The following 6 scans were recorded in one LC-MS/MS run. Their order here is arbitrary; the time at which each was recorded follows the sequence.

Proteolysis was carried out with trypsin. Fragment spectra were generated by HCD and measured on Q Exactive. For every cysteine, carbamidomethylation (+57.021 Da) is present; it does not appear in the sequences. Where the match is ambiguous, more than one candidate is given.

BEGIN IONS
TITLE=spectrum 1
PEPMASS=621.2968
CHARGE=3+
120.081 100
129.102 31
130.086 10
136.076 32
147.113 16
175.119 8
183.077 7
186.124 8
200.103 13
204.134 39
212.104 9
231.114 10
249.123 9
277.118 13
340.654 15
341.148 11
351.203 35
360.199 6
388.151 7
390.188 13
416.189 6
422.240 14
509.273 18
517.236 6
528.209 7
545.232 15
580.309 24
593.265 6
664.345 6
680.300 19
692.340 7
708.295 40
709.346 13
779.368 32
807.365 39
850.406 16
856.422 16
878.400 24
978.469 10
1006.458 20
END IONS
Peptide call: DSGREYVAQFEASAFGK
Estimated confidence: 0.99
What each peak is:
- y1, 147.113
- y2, 204.134
- y3, 351.203
- y4, 422.240
- y5, 509.273
- y6, 580.309
- y7, 709.346
- y8, 856.422
- b4, 416.189
- b5, 545.232
- b6, 708.295
- b7, 807.365
- b8, 878.400
- b9, 1006.458
- y1-H2O, 129.102
- y1-NH3, 130.086
- y2-H2O, 186.124
- b5-NH3, 528.209
- a5, 517.236
- a6, 680.300
- a7, 779.368
- a8, 850.406
- a9, 978.469
- int AQ, 200.103
- int FE-CO, 249.123
- int FE, 277.118
- Imm-F, 120.081
- Imm-Y, 136.076
Eluted at 69.6 min

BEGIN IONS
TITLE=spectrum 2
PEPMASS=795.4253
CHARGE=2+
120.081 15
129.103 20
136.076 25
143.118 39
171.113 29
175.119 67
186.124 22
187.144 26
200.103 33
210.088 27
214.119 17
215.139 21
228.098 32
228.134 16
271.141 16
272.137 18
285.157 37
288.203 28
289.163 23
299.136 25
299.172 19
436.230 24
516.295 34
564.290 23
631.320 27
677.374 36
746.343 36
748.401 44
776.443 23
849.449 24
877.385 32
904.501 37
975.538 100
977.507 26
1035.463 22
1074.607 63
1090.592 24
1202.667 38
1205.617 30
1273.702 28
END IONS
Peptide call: GSTAAQVAQVLQFNR
Estimated confidence: 0.99
What each peak is:
- y1, 175.119
- y2, 289.163
- y3, 436.230
- y4, 564.290
- y5, 677.374
- y6, 776.443
- y7, 904.501
- y8, 975.538
- y9, 1074.607
- y10, 1202.667
- y11, 1273.702
- y2-NH3, 272.137
- b3-H2O, 228.098
- b4-H2O, 299.136
- int VA-CO, 143.118
- int VA, 171.113
- int AQ, 200.103
- int QV, 228.134
- int AAQ, 271.141
- int AQV, 299.172
- Imm-F, 120.081
Eluted at 70.7 min

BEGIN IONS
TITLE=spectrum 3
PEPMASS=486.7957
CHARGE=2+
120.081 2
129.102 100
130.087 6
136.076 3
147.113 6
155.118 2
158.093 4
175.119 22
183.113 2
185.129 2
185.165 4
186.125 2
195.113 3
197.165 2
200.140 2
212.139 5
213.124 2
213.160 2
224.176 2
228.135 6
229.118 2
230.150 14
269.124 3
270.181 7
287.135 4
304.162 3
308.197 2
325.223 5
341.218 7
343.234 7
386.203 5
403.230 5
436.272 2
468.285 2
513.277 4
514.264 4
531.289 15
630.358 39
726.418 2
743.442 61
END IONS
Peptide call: TKLVQVER
Estimated confidence: 0.99
What each peak is:
- y1, 175.119
- y2, 304.162
- y3, 403.230
- y4, 531.289
- y5, 630.358
- y6, 743.442
- y7++, 436.272
- b2, 230.150
- b3, 343.234
- y1-NH3, 158.093
- y2-NH3, 287.135
- y3-NH3, 386.203
- y4-H2O, 513.277
- y4-NH3, 514.264
- y6-NH3, 726.418
- b2-H2O, 212.139
- b2-NH3, 213.124
- b3-H2O, 325.223
- int LV-CO, 185.165
- int VQ-CO, 200.140
- int LV, 213.160
- int VQ, 228.135
- int VE, 229.118
- int LVQ, 341.218
Eluted at 28.7 min

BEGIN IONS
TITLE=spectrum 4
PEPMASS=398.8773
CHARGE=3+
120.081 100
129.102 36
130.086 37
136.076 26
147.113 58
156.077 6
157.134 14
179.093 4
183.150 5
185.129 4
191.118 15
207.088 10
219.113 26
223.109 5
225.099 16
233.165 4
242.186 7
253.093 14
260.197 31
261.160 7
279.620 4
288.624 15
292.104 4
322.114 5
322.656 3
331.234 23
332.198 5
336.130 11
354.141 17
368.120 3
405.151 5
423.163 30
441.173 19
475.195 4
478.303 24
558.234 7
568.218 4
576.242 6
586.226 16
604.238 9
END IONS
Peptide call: TDHSYLFALK
Estimated confidence: 0.99
What each peak is:
- y1, 147.113
- y2, 260.197
- y3, 331.234
- y4, 478.303
- b3, 354.141
- b4, 441.173
- b5, 604.238
- y1-H2O, 129.102
- y1-NH3, 130.086
- y2-H2O, 242.186
- b3-H2O, 336.130
- b4-H2O, 423.163
- b5-H2O, 586.226
- a5, 576.242
- int AL-CO, 157.134
- int AL, 185.129
- int FA-CO, 191.118
- int HS-H2O, 207.088
- int FA, 219.113
- int HS, 225.099
- int LF-CO, 233.165
- int DH, 253.093
- int LF, 261.160
- int LFA, 332.198
- Imm-F, 120.081
- Imm-Y, 136.076
Eluted at 58.0 min

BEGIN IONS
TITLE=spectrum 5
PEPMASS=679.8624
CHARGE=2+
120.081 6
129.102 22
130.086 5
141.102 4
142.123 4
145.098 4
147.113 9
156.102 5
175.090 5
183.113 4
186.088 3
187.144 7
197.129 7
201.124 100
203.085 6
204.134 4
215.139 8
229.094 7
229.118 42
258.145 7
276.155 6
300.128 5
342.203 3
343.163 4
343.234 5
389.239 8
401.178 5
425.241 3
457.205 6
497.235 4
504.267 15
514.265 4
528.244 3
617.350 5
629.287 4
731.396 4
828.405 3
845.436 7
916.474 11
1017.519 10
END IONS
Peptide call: DILTANNIDIEK
Estimated confidence: 0.99
What each peak is:
- y1, 147.113
- y2, 276.155
- y3, 389.239
- y4, 504.267
- y5, 617.350
- y6, 731.396
- y7, 845.436
- y8, 916.474
- y9, 1017.519
- b2, 229.118
- b3, 342.203
- y1-H2O, 129.102
- y1-NH3, 130.086
- y2-H2O, 258.145
- y7-NH3, 828.405
- b4-H2O, 425.241
- a2, 201.124
- int AN, 186.088
- int LT-CO, 187.144
- int LT-H2O, 197.129
- int LT, 215.139
- int NN, 229.094
- int ANN, 300.128
- int NID, 343.163
- int TANN, 401.178
- int NNID, 457.205
Eluted at 66.6 min

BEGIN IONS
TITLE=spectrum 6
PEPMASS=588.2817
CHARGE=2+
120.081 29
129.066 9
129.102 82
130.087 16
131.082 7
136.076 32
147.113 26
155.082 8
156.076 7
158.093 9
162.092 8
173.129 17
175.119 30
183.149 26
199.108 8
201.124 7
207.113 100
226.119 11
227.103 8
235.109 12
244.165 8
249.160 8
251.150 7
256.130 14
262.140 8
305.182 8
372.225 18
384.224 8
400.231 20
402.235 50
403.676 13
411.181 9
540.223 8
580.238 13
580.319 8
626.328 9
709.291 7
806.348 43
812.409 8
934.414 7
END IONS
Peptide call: SFECLHPGTK
Estimated confidence: 0.99
What each peak is:
- y1, 147.113
- y3, 305.182
- y4, 402.235
- y7, 812.409
- b2, 235.109
- y1-H2O, 129.102
- y1-NH3, 130.087
- y4-H2O, 384.224
- a2, 207.113
- int PGT, 256.130
- int CLH, 411.181
- int ECLH, 540.223
- Imm-F, 120.081
Eluted at 32.1 min